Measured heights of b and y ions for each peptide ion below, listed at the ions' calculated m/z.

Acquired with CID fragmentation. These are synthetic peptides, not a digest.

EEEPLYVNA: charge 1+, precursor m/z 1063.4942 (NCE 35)
peak 466.230 3 = y4
peak 485.188 6 = b4
peak 598.272 4 = b5
peak 676.366 51 = y6
peak 761.335 38 = b6
peak 805.409 7 = y7
peak 860.404 100 = b7
peak 974.447 20 = b8

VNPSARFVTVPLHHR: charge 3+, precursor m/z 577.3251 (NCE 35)
peak 214.119 3 = b2
peak 312.178 1 = y2
peak 330.190 11 = y5²⁺
peak 430.248 1 = y7²⁺
peak 436.243 1 = b8²⁺
peak 449.237 3 = y3
peak 469.241 2 = b5
peak 486.767 3 = b9²⁺
peak 536.301 2 = b10²⁺
peak 562.321 2 = y4
peak 659.374 20 = y5
peak 666.886 2 = y11²⁺
peak 709.899 3 = b13²⁺
peak 758.928 100 = y13²⁺
peak 778.428 1 = b14²⁺
peak 815.950 2 = y14²⁺
peak 859.490 2 = y7
peak 972.526 2 = b9
peak 1071.595 4 = b10

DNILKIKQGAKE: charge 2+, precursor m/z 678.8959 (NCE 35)
peak 230.077 26 = b2
peak 276.155 8 = y2
peak 343.161 32 = b3
peak 347.193 2 = y3
peak 387.229 2 = y7²⁺
peak 404.214 9 = y4
peak 451.277 2 = y8²⁺
peak 456.245 16 = b4
peak 477.293 1 = b8²⁺
peak 507.819 16 = y9²⁺
peak 532.273 11 = y5
peak 541.322 5 = b10²⁺
peak 564.361 19 = y10²⁺
peak 584.340 16 = b5
peak 605.369 100 = b11²⁺
peak 621.382 57 = y11²⁺
peak 660.367 54 = y6
peak 697.424 24 = b6
peak 773.452 50 = y7
peak 825.519 5 = b7
peak 901.547 48 = y8
peak 953.578 7 = b8
peak 1010.599 2 = b9
peak 1014.631 31 = y9
peak 1081.636 19 = b10
peak 1127.715 2 = y10